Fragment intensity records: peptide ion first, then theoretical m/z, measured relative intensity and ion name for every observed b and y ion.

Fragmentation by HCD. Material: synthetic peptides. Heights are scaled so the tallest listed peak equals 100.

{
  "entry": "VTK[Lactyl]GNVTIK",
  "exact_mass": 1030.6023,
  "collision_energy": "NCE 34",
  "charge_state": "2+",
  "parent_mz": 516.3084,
  "masses": [147.113, 201.123, 260.197, 361.245, 401.239, 416.250, 443.256, 458.261, 460.313, 466.774, 572.304, 574.356, 631.377, 831.493, 932.541],
  "heights": [28, 23, 13, 23, 2, 23, 4, 2, 7, 35, 11, 9, 100, 78, 41],
  "ann": ["y1", "b2", "y2", "y3", "b3", "y7++", "b8++", "b4", "y4", "y8++", "b5", "y5", "y6", "y7", "y8"]
}

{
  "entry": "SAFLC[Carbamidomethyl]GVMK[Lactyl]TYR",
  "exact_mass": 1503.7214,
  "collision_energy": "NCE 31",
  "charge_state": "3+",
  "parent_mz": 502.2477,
  "masses": [159.076, 175.119, 220.119, 306.145, 320.177, 338.182, 385.697, 419.229, 435.231, 439.230, 636.281, 639.346, 673.833, 709.352, 735.349, 770.387, 866.390, 869.455, 926.476],
  "heights": [32, 24, 3, 30, 7, 16, 20, 5, 1, 64, 2, 71, 1, 1, 1, 100, 1, 5, 19],
  "ann": ["b2", "y1", "y3++", "b3", "y4++", "y2", "y5++", "b4", "y6++", "y3", "b6", "y4", "y10++", "y11++", "b7", "y5", "b8", "y6", "y7"]
}

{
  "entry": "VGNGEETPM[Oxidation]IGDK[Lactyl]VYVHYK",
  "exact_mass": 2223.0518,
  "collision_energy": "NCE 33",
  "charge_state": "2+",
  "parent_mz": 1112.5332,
  "masses": [136.074, 147.113, 310.176, 447.235, 546.303, 709.367, 769.390, 1008.551, 1180.600, 1293.684, 1537.772],
  "heights": [37, 24, 50, 100, 38, 57, 63, 51, 72, 38, 47],
  "ann": ["immonium Y", "y1", "y2", "y3", "y4", "y5", "y12++", "y7", "y9", "y10", "y12"]
}

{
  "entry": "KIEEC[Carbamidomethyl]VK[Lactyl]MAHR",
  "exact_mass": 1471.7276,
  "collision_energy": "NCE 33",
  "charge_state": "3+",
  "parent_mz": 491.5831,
  "masses": [156.593, 175.119, 192.111, 242.186, 257.631, 312.178, 357.689, 371.229, 383.215, 407.224, 500.271, 514.255, 714.372, 813.440],
  "heights": [5, 72, 2, 6, 3, 24, 8, 5, 54, 5, 11, 100, 75, 15],
  "ann": ["y2++", "y1", "y3++", "b2", "y4++", "y2", "y5++", "b3", "y3", "y6++", "b4", "y4", "y5", "y6"]
}

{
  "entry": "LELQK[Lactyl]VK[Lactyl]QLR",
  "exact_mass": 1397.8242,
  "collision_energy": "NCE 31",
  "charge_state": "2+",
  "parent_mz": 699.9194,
  "masses": [175.119, 243.134, 288.203, 356.218, 358.227, 416.262, 484.277, 492.292, 522.314, 578.856, 616.378, 643.377, 684.393, 715.446, 783.461, 915.562, 983.577, 1043.621, 1111.636, 1156.705, 1285.747],
  "heights": [77, 100, 21, 22, 4, 40, 5, 1, 7, 22, 68, 3, 13, 71, 3, 73, 2, 48, 1, 37, 3],
  "ann": ["y1", "b2", "y2", "b3", "y5++", "y3", "b4", "b7++", "y7++", "y8++", "y4", "y9++", "b5", "y5", "b6", "y6", "b7", "y7", "b8", "y8", "y9"]
}

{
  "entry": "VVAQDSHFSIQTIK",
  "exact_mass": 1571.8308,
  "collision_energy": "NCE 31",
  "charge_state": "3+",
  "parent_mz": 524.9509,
  "masses": [147.113, 199.144, 260.197, 270.181, 361.245, 398.240, 487.277, 489.303, 530.793, 588.306, 602.387, 652.336, 657.328, 687.854, 689.419, 737.388, 836.488, 973.547, 1060.579, 1175.605, 1303.664],
  "heights": [73, 36, 11, 13, 15, 1, 7, 11, 20, 15, 1, 17, 8, 100, 17, 18, 17, 11, 9, 9, 1],
  "ann": ["y1", "b2", "y2", "b3", "y3", "b4", "y8++", "y4", "y9++", "y10++", "y5", "y11++", "b12++", "y12++", "y6", "y13++", "y7", "y8", "y9", "y10", "y11"]
}

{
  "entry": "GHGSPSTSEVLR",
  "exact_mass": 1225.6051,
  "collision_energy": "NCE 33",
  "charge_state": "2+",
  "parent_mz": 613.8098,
  "masses": [175.119, 195.088, 252.109, 288.203, 339.141, 387.271, 603.346, 888.479, 975.511, 1032.532],
  "heights": [87, 76, 31, 11, 29, 7, 100, 77, 21, 88],
  "ann": ["y1", "b2", "b3", "y2", "b4", "y3", "y5", "y8", "y9", "y10"]
}

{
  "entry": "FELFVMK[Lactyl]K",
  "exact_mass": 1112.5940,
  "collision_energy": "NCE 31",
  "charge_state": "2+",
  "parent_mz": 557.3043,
  "masses": [147.113, 277.118, 347.229, 362.707, 390.202, 419.249, 478.269, 537.271, 577.338, 724.406, 767.380, 837.490, 966.533],
  "heights": [14, 100, 47, 1, 19, 6, 51, 3, 40, 40, 1, 57, 14],
  "ann": ["y1", "b2", "y2", "y5++", "b3", "y6++", "y3", "b4", "y4", "y5", "b6", "y6", "y7"]
}

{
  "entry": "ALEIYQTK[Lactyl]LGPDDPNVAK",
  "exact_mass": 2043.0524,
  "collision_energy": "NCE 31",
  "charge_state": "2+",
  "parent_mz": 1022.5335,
  "masses": [147.113, 185.128, 218.150, 314.171, 317.218, 427.255, 431.261, 528.314, 590.318, 643.341, 663.849, 718.377, 758.368, 758.880, 809.410, 819.425, 855.421, 912.442, 1019.541, 1025.526, 1132.625, 1189.646, 1225.642, 1286.699, 1326.690, 1454.749, 1516.753, 1617.812, 1730.896, 1826.917, 1859.938],
  "heights": [9, 42, 16, 63, 2, 26, 3, 84, 10, 14, 1, 7, 1, 1, 2, 6, 29, 100, 9, 45, 4, 1, 13, 1, 17, 6, 1, 14, 1, 1, 1],
  "ann": ["y1", "b2", "y2", "b3", "y3", "b4", "y4", "y5", "b5", "y6", "y12++", "b6", "y7", "b13++", "y14++", "b7", "y8", "y9", "b8", "y10", "b9", "b10", "y11", "b11", "y12", "y13", "b13", "y14", "y15", "b16", "y16"]
}

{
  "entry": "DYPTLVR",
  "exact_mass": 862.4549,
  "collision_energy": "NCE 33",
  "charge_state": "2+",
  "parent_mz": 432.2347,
  "masses": [175.119, 274.187, 279.098, 293.190, 387.271, 488.319, 585.372],
  "heights": [27, 6, 4, 36, 26, 61, 100],
  "ann": ["y1", "y2", "b2", "y5++", "y3", "y4", "y5"]
}

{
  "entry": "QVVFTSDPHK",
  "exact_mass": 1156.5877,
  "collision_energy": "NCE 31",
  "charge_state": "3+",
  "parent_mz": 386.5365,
  "masses": [147.113, 191.116, 228.134, 248.629, 284.172, 292.145, 327.203, 342.669, 381.224, 416.203, 465.738, 474.271, 496.251, 506.248, 515.272, 583.283, 662.351, 684.331, 831.400],
  "heights": [26, 29, 15, 3, 27, 9, 7, 13, 100, 12, 3, 3, 13, 1, 1, 45, 1, 48, 13],
  "ann": ["y1", "y3++", "b2", "y4++", "y2", "y5++", "b3", "y6++", "y3", "y7++", "y8++", "b4", "y4", "b9++", "y9++", "y5", "b6", "y6", "y7"]
}